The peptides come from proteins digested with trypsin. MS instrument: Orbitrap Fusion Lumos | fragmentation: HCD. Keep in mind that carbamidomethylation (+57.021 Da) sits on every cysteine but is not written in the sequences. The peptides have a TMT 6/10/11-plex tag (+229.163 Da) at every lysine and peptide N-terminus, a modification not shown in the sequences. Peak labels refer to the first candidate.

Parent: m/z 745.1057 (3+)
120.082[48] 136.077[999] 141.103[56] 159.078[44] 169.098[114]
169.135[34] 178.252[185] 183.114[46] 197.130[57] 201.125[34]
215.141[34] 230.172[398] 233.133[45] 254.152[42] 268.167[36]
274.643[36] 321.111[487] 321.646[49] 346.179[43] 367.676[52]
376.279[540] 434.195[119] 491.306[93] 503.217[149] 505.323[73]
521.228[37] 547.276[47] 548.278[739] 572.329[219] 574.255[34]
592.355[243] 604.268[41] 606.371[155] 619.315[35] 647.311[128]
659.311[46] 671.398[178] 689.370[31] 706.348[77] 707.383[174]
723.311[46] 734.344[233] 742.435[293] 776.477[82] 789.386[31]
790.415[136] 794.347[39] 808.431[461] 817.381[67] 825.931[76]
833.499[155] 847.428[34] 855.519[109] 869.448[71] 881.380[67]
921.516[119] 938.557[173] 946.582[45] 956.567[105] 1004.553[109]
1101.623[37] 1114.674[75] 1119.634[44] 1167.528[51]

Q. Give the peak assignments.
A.
ion	m/z
y(1)	376.279
y(2)	505.323
y(3)	606.371
y(5)	776.477
y(6)	833.499
y(7)	946.582
y(9)	1114.674
b(3)	572.329
b(4)	671.398
b(5)	742.435
b(6)	855.519
b(7)	956.567
b(8)	1119.634
b(7)-H2O	938.557
b(8)-H2O	1101.623
immonium Y	136.077
tag ion	230.172

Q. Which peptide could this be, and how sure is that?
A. LNDVAITYPAIGGLTEK (confident)